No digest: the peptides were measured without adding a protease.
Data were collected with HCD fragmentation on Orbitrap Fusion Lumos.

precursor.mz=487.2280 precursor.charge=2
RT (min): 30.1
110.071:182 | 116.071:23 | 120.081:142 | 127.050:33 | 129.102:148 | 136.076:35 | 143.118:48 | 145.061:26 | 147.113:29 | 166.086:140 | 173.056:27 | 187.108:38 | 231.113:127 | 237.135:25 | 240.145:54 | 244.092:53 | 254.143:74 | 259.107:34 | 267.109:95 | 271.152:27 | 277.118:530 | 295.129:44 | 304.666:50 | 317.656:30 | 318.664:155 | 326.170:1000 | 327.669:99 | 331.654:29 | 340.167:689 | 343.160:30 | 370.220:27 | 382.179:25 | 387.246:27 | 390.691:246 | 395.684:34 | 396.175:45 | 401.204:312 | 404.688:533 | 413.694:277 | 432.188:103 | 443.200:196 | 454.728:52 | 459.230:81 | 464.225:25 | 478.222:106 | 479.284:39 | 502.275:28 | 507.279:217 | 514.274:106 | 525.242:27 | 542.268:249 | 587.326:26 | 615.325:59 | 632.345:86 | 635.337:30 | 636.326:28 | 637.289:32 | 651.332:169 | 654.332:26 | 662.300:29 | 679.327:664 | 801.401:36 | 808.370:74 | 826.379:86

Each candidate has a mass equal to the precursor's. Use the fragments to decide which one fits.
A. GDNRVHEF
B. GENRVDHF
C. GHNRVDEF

The answer is A.

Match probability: 0.99
Peak annotations:
y1 166.086
y2 295.129
y3 432.188
y6 801.401
y6++ 401.204
b2 173.056
b4 443.200
b5 542.268
b6 679.327
b6++ 340.167
b7 808.370
b7++ 404.688
y2-H2O 277.118
b5-NH3 525.242
b6-NH3 662.300
b6-NH3++ 331.654
b7-H2O++ 395.684
b7-NH3++ 396.175
a2 145.061
a3 259.107
a5 514.274
a6 651.332
prec-H2O++ 478.222
internal VH 237.135
internal HE 267.109
internal NR 271.152
internal NRV 370.220
internal NRVH 507.279
immonium H 110.071
immonium F 120.081